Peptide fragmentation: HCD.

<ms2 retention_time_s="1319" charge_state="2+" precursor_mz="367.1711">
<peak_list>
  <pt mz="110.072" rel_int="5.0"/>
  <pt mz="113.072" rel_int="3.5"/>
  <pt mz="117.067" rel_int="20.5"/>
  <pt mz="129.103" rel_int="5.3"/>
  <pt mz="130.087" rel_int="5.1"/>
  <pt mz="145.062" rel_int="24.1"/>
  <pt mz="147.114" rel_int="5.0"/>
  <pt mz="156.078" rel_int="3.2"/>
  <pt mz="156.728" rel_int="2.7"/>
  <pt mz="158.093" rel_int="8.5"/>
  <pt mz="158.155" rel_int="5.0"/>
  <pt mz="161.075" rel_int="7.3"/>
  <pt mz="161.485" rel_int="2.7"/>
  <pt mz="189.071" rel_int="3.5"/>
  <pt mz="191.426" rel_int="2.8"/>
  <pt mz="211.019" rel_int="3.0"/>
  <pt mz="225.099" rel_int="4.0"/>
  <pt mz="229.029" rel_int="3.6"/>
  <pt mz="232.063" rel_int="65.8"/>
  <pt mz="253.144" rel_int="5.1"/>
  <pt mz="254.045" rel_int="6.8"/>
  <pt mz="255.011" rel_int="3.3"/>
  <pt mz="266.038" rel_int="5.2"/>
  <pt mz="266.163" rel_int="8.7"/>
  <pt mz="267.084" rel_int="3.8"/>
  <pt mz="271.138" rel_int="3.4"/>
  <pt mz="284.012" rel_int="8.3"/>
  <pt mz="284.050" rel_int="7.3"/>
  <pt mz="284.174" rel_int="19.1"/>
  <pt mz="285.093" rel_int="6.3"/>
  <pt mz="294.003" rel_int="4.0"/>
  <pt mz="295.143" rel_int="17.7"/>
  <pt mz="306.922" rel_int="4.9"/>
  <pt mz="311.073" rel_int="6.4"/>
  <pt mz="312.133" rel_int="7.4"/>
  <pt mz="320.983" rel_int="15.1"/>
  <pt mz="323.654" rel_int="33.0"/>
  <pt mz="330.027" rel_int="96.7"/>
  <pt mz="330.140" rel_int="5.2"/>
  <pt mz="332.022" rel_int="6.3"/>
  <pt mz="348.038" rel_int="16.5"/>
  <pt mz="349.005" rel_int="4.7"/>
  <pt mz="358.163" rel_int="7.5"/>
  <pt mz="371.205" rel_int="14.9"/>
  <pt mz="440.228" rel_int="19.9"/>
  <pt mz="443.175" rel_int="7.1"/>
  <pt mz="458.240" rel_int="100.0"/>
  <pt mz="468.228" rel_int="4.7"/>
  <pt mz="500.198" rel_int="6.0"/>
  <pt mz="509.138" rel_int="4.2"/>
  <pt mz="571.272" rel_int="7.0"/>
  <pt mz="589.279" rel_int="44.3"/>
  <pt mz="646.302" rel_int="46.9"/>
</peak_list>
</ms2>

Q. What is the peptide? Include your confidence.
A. SGMSSHK
Conf.: confident

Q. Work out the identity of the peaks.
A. 110.07: H immonium; 117.07: a2; 129.10: y1-H2O; 130.09: y1-NH3; 145.06: b2; 147.11: y1; 161.08: internal GM-CO; 189.07: internal GM; 225.10: internal SH; 266.16: y2-H2O; 284.17: y2; 295.14: y5(2+); 312.13: internal SSH; 323.65: y6(2+); 358.16: parent-H2O(2+); 371.21: y3; 440.23: y4-H2O; 443.18: internal MSSH; 458.24: y4; 571.27: y5-H2O; 589.28: y5; 646.30: y6

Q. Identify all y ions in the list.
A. y1, y2, y3, y4, y5 and y6.